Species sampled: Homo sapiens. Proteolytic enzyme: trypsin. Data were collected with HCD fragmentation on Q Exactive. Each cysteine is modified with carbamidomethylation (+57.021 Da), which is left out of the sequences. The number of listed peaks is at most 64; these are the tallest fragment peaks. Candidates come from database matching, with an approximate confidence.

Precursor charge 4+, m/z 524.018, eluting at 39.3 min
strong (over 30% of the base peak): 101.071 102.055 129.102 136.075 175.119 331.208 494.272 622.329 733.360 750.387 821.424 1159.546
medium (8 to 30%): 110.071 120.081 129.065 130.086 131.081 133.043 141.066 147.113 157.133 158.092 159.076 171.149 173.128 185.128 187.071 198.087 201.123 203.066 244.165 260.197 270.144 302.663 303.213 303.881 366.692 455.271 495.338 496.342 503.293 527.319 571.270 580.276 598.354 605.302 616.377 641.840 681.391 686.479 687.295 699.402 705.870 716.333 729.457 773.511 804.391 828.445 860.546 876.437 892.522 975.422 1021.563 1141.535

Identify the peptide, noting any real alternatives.
LAKVDATEESDLAQQYGVR, confident, 99%

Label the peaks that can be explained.
101.071 → Q immonium
102.055 → E immonium
136.075 → Y immonium
157.133 → a2
158.092 → y1-NH3
159.076 → internal-DA-CO
175.119 → y1
185.128 → b2
187.071 → internal-DA
203.066 → internal-SD
331.208 → y3
494.272 → y4
527.319 → b5
571.270 → b11-H2O++
580.276 → b11++
598.354 → b6
605.302 → y5-NH3
622.329 → y5
681.391 → b7-H2O
699.402 → b7
733.360 → y6-NH3
750.387 → y6
804.391 → y7-NH3
821.424 → y7
828.445 → b8
1141.535 → b11-H2O
1159.546 → b11